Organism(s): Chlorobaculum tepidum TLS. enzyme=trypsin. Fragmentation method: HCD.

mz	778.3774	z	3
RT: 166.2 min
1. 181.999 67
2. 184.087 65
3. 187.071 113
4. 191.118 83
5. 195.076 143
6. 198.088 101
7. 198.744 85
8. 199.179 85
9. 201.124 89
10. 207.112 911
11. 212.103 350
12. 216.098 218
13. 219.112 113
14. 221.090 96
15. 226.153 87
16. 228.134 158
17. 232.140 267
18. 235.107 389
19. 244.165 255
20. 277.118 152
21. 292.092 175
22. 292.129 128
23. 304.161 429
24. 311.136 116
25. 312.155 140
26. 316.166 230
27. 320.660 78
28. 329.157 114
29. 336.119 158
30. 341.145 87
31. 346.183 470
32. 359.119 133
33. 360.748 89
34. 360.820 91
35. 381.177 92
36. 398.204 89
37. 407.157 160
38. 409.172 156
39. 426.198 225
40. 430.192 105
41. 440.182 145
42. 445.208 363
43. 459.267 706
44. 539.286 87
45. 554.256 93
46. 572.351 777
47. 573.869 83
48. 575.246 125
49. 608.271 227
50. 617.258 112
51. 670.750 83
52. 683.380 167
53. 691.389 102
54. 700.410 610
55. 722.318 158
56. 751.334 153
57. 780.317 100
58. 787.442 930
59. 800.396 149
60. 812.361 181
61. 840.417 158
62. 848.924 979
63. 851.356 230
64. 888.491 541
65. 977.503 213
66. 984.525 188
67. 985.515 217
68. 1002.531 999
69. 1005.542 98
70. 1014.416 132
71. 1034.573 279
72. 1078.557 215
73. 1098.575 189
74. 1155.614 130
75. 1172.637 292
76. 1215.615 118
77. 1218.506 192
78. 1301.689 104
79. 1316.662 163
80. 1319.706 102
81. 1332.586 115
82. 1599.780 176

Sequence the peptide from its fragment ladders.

Precursor: m/z 778.3774; charge: 3+; neutral mass: 2332.110 Da.

y ladder from the C-terminus, baseline water + proton = 19.018:
y2 232.140: +213.122 = a gap that could be G + R, or N + V
y3 346.183: +114.043 = N
y4 459.267: +113.084 = L/I
y5 572.351: +113.084 = L/I
y6 700.410: +128.059 = Q
y7 787.442: +87.032 = S
y8 888.491: +101.049 = T
y9 1002.531: +114.040 = N
y11 1172.637: +170.106 = a gap that could be A + V, or G + L/I
y12 1319.706: +147.069 = F
Delta (MH+ - last y): 1013.41 = an unassigned stretch

b ladder (N-terminus first), start = proton (1.007):
b2 235.107: +234.100 = a gap that could be A + Y, or F + S, or H + P
b3 292.129: +57.022 = G
b4 407.157: +115.028 = D
b6 575.246: +168.089 = a gap that could be A + P
b7 722.318: +147.072 = F
b8 851.356: +129.038 = E
b9 1014.416: +163.060 = Y
b11 1218.506: +204.090 = a gap that could be F + G

Across the two ladders, b 1218.506 to the complement of y 1172.637: 57.02 = G
Across the two ladders, b 1218.506 to the complement of y 1002.531: 113.09 = L/I

Result: [gap 234.100]GD[gap 168.089]FEYFGLNTSQLLN[gap 213.122], incomplete where a mass is shown. Leu and Ile weigh the same, so both are written L.

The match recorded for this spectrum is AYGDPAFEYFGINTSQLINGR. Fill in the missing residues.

- AY: calculated 234.100, observed 234.100
- PA: calculated 168.090, observed 168.089
- GR: calculated 213.123, observed 213.122
Calculated mass 2332.112 Da; observed 2332.110 Da.

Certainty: 0.99
What each peak is: y9 = 1002.531; y7 = 787.442; a2 = 207.112; y5 = 572.351; y4 = 459.267; y6 = 700.410; y8 = 888.491; y3 = 346.183; b2 = 235.107; PAFE internal = 445.208; y11 = 1172.637; y2 = 232.140; PAF internal = 316.166; b8 = 851.356; PAFEY internal = 608.271; NT internal = 216.098; b11 = 1218.506; y9-H2O = 984.525; y6-NH3 = 683.380; b4 = 407.157; YGD internal = 336.119; b7 = 722.318; IN internal = 228.134; FE internal = 277.118; FEY internal = 440.182; b9 = 1014.416; y11-NH3 = 1155.614; b3 = 292.129; b6 = 575.246; YF internal = 311.136; y3-NH3 = 329.157; AF internal = 219.112; y12-H2O = 1301.689; y12 = 1319.706; NT-H2O internal = 198.088; YG internal = 221.090; GDPA internal = 341.145; AF-CO internal = 191.118
Likely co-fragmented peptide: NPDVIVPPWTHTLLFQGDER (3+, m/z 778.73): b2 = 212.103; y2 = 304.161; b4 = 426.198; b5 = 539.286; y6 = 751.334; y8 = 977.503; y9 = 1078.557; y10 = 1215.615; y11 = 1316.662; y13 = 1599.780